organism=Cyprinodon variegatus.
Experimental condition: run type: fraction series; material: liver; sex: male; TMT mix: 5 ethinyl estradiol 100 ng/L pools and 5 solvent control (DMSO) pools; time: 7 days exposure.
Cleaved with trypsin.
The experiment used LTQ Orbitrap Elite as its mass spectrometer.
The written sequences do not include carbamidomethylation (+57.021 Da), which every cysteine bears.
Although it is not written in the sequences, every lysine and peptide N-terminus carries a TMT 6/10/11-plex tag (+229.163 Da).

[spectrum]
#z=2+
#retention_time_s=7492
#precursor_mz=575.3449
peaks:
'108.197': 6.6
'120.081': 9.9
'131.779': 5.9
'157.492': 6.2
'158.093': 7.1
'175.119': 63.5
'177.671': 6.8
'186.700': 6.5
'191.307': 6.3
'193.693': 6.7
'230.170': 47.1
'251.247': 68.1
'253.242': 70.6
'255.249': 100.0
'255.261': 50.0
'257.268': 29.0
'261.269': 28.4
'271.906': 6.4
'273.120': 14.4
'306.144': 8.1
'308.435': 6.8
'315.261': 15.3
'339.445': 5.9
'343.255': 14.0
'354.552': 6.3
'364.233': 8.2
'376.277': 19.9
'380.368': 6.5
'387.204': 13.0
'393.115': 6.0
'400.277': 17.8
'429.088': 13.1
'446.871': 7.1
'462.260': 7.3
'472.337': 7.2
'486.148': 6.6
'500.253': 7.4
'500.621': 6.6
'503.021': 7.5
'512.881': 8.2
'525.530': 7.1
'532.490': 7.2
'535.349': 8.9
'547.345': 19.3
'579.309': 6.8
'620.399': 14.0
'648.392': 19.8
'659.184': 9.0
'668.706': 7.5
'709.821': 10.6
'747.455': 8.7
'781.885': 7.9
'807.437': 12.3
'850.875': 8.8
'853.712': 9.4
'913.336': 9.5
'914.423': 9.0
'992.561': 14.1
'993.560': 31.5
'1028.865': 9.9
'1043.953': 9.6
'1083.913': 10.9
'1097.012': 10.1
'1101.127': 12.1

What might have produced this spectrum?
  LGFTVLDR - 98%

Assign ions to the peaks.
120.081 Imm-F, 158.093 y1-NH3, 175.119 y1, 230.170 intact tag, 273.120 y2-NH3, 315.261 a1, 343.255 b1, 400.277 b2, 547.345 b3, 620.399 a4, 648.392 b4, 747.455 b5, 807.437 y7

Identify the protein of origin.
STEAP family member 4 (A0A3Q2FQP2), residues 177 to 184.

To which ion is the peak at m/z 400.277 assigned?
m/z 400.277 is b2: the first 2 residues (LG), charge 1+.

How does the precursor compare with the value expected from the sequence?
The computed m/z is 575.3451; the error is therefore -0.3 ppm.

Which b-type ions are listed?
b1, b2, b3, b4 and b5.